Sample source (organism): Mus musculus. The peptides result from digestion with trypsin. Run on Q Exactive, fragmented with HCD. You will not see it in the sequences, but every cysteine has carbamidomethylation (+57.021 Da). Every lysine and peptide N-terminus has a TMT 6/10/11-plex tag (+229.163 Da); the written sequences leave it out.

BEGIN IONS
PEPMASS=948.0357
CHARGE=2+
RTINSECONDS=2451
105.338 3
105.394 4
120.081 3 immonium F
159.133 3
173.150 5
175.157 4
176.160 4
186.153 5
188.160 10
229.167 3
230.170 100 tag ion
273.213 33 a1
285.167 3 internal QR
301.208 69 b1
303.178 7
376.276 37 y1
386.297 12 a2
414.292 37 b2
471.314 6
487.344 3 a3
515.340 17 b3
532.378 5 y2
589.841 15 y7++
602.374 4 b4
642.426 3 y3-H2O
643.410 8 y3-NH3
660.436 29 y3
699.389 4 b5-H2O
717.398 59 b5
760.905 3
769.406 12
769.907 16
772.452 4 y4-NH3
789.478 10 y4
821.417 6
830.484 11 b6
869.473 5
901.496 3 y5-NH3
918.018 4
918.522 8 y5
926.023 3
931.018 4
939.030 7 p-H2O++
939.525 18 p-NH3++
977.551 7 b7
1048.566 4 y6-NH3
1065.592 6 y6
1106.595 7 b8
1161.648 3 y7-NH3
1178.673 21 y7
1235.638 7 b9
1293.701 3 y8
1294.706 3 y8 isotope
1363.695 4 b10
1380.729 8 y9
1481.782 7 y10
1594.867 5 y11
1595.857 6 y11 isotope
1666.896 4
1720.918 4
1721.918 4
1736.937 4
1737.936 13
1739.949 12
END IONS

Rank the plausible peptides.
- ALTSDIFEEQRK (99%)

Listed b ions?
b1, b2, b3, b4, b5, b6, b7, b8, b9 and b10.

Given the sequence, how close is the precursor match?
A theoretical m/z of 948.0356 puts the error at +0.1 ppm.